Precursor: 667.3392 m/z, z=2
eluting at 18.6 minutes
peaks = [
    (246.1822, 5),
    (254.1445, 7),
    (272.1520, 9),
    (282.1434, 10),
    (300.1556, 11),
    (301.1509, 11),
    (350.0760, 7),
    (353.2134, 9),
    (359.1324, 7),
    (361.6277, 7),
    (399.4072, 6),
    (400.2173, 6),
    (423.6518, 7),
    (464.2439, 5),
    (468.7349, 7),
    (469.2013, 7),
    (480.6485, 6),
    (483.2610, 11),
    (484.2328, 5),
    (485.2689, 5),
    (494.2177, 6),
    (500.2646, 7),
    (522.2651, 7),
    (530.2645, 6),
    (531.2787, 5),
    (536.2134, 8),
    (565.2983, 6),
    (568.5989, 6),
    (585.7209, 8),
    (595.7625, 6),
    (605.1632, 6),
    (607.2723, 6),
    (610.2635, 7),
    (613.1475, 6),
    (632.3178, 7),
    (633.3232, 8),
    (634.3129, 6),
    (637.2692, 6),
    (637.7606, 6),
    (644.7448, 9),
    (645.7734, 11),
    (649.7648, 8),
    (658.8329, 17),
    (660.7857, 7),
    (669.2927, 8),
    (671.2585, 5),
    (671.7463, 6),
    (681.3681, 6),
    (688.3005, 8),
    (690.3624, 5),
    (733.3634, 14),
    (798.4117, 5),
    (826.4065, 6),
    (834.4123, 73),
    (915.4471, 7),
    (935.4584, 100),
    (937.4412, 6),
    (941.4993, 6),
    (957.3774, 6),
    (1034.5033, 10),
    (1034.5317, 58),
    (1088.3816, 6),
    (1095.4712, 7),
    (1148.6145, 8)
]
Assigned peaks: y2 at 246.1822 | y5 at 632.3178 | y6 at 733.3634 | y7 at 834.4123 | y8 at 935.4584 | y9 at 1034.5317 | b3 at 300.1556 | b5 at 500.2646 | y4-H2O at 485.2689 | y10-H2O++ at 565.2983 | b3-H2O at 282.1434 | precursor-NH3++ at 658.8329
Candidate: EGIVTTTEQEVK
Estimated probability: 99%
Modifications: none
Error: -10.1 ppm
Matched intensity: 47%
Measured neutral mass: 1332.664 Da
Order not fixed by the main ion series: E1-I3, E8-E10, V11-K12

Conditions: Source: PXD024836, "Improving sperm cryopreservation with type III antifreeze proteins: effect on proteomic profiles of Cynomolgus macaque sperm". Conditions of this sample: organism: Macaca fascicularis; material: sperm. The protein sample was treated with trypsin for digestion. Tandem mass spectra were obtained on timsTOF Pro.